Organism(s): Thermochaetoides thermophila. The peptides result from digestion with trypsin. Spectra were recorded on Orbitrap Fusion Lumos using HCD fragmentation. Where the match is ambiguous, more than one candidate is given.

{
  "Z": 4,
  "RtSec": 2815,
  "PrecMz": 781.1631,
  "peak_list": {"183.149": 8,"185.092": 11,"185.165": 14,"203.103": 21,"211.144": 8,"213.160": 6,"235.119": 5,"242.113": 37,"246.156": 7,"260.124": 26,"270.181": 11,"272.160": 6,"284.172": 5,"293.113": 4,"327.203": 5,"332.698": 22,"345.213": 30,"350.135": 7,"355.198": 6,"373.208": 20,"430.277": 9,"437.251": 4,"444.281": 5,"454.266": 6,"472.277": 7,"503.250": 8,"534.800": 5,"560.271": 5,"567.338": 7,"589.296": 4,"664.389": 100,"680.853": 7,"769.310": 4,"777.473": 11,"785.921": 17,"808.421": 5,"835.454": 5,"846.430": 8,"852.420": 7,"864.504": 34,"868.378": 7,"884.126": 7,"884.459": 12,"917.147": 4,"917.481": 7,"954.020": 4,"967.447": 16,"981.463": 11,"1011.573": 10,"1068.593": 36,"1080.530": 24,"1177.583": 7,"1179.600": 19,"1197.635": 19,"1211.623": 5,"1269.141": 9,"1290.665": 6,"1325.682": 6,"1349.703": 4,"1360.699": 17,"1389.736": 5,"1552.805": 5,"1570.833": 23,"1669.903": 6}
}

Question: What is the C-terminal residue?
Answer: Arginine, R.

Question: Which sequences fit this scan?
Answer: TTGIVLDSGDGVTHVVPIYEGFSLPHAIAR (prob. 0.99)

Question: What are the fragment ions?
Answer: 183.15: PI-CO internal; 185.09: b2-H2O+; 185.17: IV-CO internal; 203.10: b2+; 211.14: PI internal; 213.16: IV internal; 235.12: PH internal; 242.11: b3-H2O+; 246.16: y2+; 260.12: b3+; 270.18: GIV internal; 272.16: TGI internal; 284.17: y5++; 293.11: YE internal; 332.70: y6++; 345.21: a4+; 350.14: YEG internal; 355.20: b4-H2O+; 373.21: b4+; 430.28: y4+; 437.25: VTHV internal; 444.28: a5+; 454.27: b5-H2O+; 472.28: b5+; 503.25: PIYE internal; 534.80: y10++; 560.27: PIYEG internal; 567.34: y5+; 664.39: y6+; 680.85: y12++; 777.47: y7+; 785.92: y14++; 835.45: y15++; 846.43: y24+++; 864.50: y8+; 884.13: y25+++; 884.46: y25+++ isotope; 917.15: y26+++; 917.48: y26+++ isotope; 1011.57: y9+; 1068.59: y10+; 1197.64: y11+; 1211.62: y23++; 1269.14: y24++; 1325.68: y25++; 1360.70: y12+; 1570.83: y14+; 1669.90: y15+

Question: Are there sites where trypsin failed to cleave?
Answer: None were missed.